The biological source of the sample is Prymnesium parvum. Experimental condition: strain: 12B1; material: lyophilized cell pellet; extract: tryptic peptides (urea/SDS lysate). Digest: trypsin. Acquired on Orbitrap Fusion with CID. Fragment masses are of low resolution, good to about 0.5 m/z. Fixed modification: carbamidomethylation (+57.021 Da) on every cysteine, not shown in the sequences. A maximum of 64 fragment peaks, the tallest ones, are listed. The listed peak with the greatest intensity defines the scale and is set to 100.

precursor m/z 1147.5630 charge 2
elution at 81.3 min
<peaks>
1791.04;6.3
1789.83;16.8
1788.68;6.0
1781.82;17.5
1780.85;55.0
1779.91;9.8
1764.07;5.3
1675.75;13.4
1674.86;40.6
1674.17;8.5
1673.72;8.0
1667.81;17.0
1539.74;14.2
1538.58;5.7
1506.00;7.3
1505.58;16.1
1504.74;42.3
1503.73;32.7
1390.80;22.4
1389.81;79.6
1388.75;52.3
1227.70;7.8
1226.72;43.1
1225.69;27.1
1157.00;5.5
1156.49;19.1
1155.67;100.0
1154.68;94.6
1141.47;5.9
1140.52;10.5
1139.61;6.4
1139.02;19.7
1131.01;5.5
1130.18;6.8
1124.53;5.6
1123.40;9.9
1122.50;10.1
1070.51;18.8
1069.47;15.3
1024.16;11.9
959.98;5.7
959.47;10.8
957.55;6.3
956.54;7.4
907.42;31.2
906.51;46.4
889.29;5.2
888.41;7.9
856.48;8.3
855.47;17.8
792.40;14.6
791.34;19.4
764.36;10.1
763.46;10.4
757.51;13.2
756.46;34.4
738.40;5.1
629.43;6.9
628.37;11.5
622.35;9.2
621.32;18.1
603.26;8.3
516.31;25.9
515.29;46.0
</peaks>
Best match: FTEKDGIDYAPTTVQLPGGER
Chance of being right: 0.99
Not ruled out: none found
Mods: none
Molecular formula: C101H156N26O35
Mass error: -4.9 ppm
Matched intensity: 43%
Bonds covered: 10 of 20
Protein match: Uncharacterized protein (AB1Y20_017967, A0AB34JM48)
Location: 158-178
Protein's organism: Prymnesium parvum
Residues the ladder does not order: F1-D5, G6-I7, P11-T12, P17-R21
Labelled peaks: 515.29 y5; 603.26 b5-H2O; 621.32 b5; 622.35 b5 isotope; 628.37 y6; 738.40 y7-H2O; 756.46 y7; 757.51 y7 isotope; 763.46 a7; 791.34 b7; 855.47 y8; 856.48 y8 isotope; 888.41 b8-H2O; 906.51 b8; 907.42 b8 isotope; 956.54 y9; 1069.47 b9; 1122.50 b10-H2O; 1140.52 b10; 1141.47 b10 isotope; 1154.68 y11; 1225.69 y12; 1388.75 y13; 1503.73 y14; 1779.91 b16